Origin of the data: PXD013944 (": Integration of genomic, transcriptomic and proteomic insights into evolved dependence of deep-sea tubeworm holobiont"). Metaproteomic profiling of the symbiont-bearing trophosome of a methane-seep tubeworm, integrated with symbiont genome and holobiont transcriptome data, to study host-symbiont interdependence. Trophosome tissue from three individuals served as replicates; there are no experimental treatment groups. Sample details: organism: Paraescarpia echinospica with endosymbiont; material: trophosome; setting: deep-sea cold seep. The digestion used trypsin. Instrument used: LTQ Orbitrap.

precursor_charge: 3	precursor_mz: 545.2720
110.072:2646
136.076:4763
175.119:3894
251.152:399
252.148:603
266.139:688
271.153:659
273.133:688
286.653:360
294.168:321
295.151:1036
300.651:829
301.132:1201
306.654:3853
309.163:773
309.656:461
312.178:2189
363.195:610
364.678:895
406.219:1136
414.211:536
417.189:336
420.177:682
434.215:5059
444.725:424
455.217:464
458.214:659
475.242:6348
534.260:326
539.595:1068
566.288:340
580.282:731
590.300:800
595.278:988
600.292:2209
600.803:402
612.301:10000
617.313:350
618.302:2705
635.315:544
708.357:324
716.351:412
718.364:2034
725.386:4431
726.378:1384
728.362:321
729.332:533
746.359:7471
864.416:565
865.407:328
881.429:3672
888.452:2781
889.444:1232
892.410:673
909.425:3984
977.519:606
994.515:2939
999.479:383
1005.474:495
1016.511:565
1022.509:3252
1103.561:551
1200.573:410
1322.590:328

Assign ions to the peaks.
110.072 [immonium H] | 136.076 [immonium Y] | 175.119 [y1] | 251.152 [int(LH)] | 266.139 [b4(2+)] | 271.153 [b2] | 273.133 [int(HY-CO)] | 294.168 [y2-H2O] | 295.151 [y2-NH3] | 300.651 [b5-H2O(2+)] | 301.132 [int(HY)] | 306.654 [y4(2+)] | 309.656 [b5(2+)] | 312.178 [y2] | 363.195 [y5(2+)] | 364.678 [b6-H2O(2+)] | 406.219 [a3] | 417.189 [b3-NH3] | 434.215 [b3] | 444.725 [y6(2+)] | 455.217 [b7(2+)] | 458.214 [y3-NH3] | 475.242 [y3] | 539.595 [precursor-NH3(3+)] | 580.282 [b9(2+)] | 595.278 [y4-NH3] | 600.292 [b5-H2O] | 600.803 [y9(2+)] | 612.301 [y4] | 618.302 [b5] | 708.357 [y5-NH3] | 718.364 [a6] | 725.386 [y5] | 729.332 [b6-NH3] | 746.359 [b6] | 881.429 [a7] | 888.452 [y6] | 892.410 [b7-NH3] | 909.425 [b7] | 994.515 [a8] | 999.479 [y7-NH3] | 1005.474 [b8-NH3] | 1016.511 [y7] | 1022.509 [b8]

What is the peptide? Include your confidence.
RNYPSQYLHYHR
Est. probability: 99%

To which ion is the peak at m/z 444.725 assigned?
The ion y6(2+) gives the peak at m/z 444.725; it corresponds to the last 6 residues (YLHYHR), charge 2+.